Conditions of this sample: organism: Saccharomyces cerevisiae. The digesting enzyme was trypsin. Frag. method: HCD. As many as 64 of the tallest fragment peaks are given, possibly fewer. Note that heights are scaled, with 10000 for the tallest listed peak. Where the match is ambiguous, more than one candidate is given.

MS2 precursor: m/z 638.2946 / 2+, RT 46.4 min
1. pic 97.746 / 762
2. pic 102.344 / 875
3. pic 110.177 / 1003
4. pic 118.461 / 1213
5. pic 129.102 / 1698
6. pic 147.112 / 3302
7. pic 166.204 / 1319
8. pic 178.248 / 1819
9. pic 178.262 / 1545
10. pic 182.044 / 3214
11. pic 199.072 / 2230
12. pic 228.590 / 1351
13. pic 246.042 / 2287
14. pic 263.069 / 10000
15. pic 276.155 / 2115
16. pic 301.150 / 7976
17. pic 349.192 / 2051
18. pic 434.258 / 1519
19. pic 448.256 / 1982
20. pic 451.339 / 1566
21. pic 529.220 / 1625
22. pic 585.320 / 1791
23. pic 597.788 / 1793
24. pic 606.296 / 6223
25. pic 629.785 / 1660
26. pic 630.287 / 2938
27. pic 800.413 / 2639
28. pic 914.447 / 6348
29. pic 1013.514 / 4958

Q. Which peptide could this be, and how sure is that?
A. DM[+15.9949]VNNTHVAMK (99%)

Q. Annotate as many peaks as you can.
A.
263.07	b2
914.45	y8
606.30	precursor-CH4SO 2+
1013.51	y9
147.11	y1
800.41	y7
199.07	b2-CH4SO
349.19	y3
448.26	y4
585.32	y5
129.10	y1-H2O
629.79	precursor-NH3 2+